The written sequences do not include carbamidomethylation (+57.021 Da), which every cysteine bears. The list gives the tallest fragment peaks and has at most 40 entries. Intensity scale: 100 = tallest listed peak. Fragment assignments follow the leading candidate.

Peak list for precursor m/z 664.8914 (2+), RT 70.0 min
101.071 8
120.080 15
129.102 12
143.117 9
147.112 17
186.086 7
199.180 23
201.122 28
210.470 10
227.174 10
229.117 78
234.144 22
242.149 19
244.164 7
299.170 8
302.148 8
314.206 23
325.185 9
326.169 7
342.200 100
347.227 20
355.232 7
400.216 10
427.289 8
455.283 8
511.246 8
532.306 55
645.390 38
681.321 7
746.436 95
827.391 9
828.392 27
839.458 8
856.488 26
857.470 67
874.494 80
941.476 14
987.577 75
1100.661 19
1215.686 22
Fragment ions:
- 101.071: immonium Q
- 129.102: y1-H2O
- 147.112: y1
- 186.086: internal GQ
- 199.180: internal II-CO
- 201.122: a2
- 227.174: internal II
- 229.117: b2
- 234.144: y2
- 242.149: internal IQ
- 299.170: internal LGQ
- 314.206: a3
- 342.200: b3
- 347.227: y3
- 355.232: internal IIQ
- 400.216: internal QTLG
- 427.289: a4
- 455.283: b4
- 532.306: y5
- 645.390: y6
- 746.436: y7
- 856.488: y8-H2O
- 857.470: y8-NH3
- 874.494: y8
- 987.577: y9
- 1100.661: y10
- 1215.686: y11
What it could be:
* IDIIQTLGQLSK: very strong, 99%
Modifications: none; Molecular formula: C59H105N15O19; Monoisotopic mass: 1327.7711 Da; Precursor error: -2.2 ppm; Explained intensity: 87%; Protein: Dynein heavy chain 8, axonemal-like (LOC116295803, A0A6P8HT80); Position in protein: 528-539; Measured neutral mass: 1327.768 Da; Stretches of unproven order: G8-Q9

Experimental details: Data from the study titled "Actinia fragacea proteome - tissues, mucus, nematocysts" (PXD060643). Derived from Actinia fragacea. Proteome survey of the sea anemone Actinia fragacea, comparing the venomous nematocyst extract with four tissues (acrorhagi, tentacles, mesenteric filaments, column) and mucus secretion. Nematocysts were isolated from pooled tentacles of specimen batches, and tissues and mucus were dissected from three specimens, to catalogue toxins, antimicrobial peptides and other bioactive proteins. Conditions of this sample: extract: SDT buffer protein extract, trypsin digest. Protein digestion was performed with trypsin. Acquisition: HCD on Q Exactive HF.